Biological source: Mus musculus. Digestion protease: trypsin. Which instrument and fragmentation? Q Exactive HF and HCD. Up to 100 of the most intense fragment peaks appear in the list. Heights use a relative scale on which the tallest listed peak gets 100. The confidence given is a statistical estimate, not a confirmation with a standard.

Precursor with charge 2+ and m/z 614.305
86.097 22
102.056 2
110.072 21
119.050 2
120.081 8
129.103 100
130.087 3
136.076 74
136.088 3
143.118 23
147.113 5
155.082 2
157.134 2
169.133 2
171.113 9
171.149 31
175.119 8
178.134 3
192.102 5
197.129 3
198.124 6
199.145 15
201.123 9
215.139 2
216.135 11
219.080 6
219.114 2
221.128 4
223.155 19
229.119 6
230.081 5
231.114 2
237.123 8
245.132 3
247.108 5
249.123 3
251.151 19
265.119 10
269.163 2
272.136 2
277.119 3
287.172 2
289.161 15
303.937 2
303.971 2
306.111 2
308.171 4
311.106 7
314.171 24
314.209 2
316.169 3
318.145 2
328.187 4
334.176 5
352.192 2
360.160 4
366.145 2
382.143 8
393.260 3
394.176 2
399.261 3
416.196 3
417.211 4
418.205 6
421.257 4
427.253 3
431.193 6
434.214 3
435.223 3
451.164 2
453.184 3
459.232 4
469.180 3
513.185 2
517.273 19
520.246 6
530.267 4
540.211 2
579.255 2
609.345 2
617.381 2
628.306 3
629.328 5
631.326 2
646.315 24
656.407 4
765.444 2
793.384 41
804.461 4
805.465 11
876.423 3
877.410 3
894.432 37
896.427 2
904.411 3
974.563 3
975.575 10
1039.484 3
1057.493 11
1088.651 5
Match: GLYTFEVENR (prob. 0.99)
Molecular formula: C55H82N14O18
Bond coverage: 8 of 9
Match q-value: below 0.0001
From protein: Titin (Ttn, A2ASS6)
Location: 7601-7610
Precursor neutral mass: 1226.595 Da
Matched peaks: 86.097 L/I immonium | 102.056 E immonium | 120.081 F immonium | 136.076 Y immonium | 143.118 a2 | 171.113 b2 | 175.119 y1 | 201.123 internal EV-CO | 221.128 internal TF-CO | 229.119 internal EV | 231.114 internal TF-H2O | 237.123 internal YT-CO | 247.108 internal YT-H2O | 249.123 internal TF | 265.119 internal YT | 272.136 y2-NH3 | 277.119 internal FE | 289.161 y2 | 316.169 b3-H2O | 334.176 b3 | 417.211 b4-H2O | 418.205 y3 | 435.223 b4 | 517.273 y4 | 520.246 y8-H2O²⁺ | 628.306 y5-H2O | 646.315 y5 | 793.384 y6 | 876.423 y7-H2O | 877.410 y7-NH3 | 894.432 y7 | 1039.484 y8-H2O | 1057.493 y8
Another precursor seems to contribute: HLGLPVFNTVK, 2+, precursor 612.86. Ions: 147.113 y1 | 251.151 b2 | 308.171 b3 | 421.257 b4 | 617.381 b6 | 804.461 y7 | 974.563 y9